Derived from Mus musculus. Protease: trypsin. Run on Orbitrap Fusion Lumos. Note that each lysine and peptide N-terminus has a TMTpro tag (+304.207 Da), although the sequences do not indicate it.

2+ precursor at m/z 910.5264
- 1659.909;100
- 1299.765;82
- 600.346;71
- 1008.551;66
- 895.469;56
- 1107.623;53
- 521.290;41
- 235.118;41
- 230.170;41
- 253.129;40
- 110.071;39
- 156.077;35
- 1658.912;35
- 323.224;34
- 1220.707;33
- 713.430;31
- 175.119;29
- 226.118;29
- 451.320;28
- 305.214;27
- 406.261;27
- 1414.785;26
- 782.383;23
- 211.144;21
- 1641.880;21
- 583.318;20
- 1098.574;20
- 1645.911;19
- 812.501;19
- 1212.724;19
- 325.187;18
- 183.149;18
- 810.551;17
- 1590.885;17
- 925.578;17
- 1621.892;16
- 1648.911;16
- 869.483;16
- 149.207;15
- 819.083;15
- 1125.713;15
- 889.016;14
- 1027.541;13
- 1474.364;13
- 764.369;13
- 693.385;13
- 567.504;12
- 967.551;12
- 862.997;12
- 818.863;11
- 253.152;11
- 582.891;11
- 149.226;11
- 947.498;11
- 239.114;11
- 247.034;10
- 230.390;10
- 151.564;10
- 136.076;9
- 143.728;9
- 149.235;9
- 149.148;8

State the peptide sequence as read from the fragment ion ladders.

A neutral mass of 1819.038 Da follows from the precursor at m/z 910.5264 with charge 2+.

From a start of water plus a proton (19.018), the y ions read from the C-terminal end:
y1 175.119: +156.101 = R
y? 600.346: +425.227 = an unresolved gap
y? 713.430: +113.084 = L/I
y? 812.501: +99.071 = V
y? 925.578: +113.077 = L/I
y? 1125.713: +200.135 = tentatively L/I + S, or T + V, order unknown
y? 1299.765: +174.052 = tentatively A + C, or S + S, order unknown
y? 1414.785: +115.020 = D
The gap from the last y ion to the whole peptide (MH+) is 405.26, which corresponds to T with the terminal +304.21

Series: b; read from: N-terminus; start: a proton (1.007):
b1 406.261: +405.254 = T with the terminal +304.21
b2 521.290: +115.029 = D
b? 782.383: +261.093 = tentatively F + N, or M(+15.99) + N, order unknown
b? 895.469: +113.086 = L/I
b? 1008.551: +113.082 = L/I
b? 1107.623: +99.072 = V
b? 1220.707: +113.084 = L/I

From b 782.383, y 1125.713 and the neutral mass: 87.04 = S

What the steps support is TD[gap 174.052]SLLVL[gap 425.227]R; they leave the rest open. Read L as L or I.

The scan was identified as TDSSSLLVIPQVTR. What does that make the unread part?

174.052: SS, 174.064 by calculation
425.227: PQVT, 425.227 by calculation
Calculated mass 1819.038 Da; observed 1819.038 Da.

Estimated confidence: almost certain, 99%
Peak assignments: 175.119 is y1; 183.149 is internal-IP-CO; 211.144 is internal-IP; 226.118 is internal-PQ; 305.214 is cleaved tag; 325.187 is internal-PQV; 406.261 is b1; 521.290 is b2; 583.318 is y5-NH3; 600.346 is y5; 713.430 is y6; 764.369 is b5-H2O; 782.383 is b5; 812.501 is y7; 895.469 is b6; 925.578 is y8; 1008.551 is b7; 1107.623 is b8; 1125.713 is y10; 1212.724 is y11; 1220.707 is b9; 1299.765 is y12; 1414.785 is y13; 1645.911 is b13